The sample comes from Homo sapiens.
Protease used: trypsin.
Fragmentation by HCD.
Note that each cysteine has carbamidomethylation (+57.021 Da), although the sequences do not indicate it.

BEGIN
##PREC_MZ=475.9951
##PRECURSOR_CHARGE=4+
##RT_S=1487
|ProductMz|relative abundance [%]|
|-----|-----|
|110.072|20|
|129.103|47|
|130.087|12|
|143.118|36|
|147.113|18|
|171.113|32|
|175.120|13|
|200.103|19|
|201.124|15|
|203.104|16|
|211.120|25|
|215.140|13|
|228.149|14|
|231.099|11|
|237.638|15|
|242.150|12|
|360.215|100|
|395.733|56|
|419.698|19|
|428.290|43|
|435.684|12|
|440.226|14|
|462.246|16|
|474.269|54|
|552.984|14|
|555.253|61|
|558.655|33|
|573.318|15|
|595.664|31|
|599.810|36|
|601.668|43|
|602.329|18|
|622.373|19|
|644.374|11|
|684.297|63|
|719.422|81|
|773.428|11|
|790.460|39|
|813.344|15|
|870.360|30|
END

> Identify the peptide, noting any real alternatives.
ARPDDEEGAAVAPGHPLAK
Confidence: secure

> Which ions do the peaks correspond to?
110.072  immonium H
129.103  y1-H2O
130.087  y1-NH3
143.118  AV-CO internal
147.113  y1
171.113  AV internal
200.103  GAA internal
201.124  y2-NH3
211.120  b2-NH3
228.149  b2
242.150  AAV internal
360.215  y7++
395.733  y8++
428.290  y4
435.684  b8++
440.226  b4
555.253  b5
573.318  PGHPLA internal
622.373  y6
684.297  b6
719.422  y7
773.428  y8-NH3
790.460  y8
813.344  b7
870.360  b8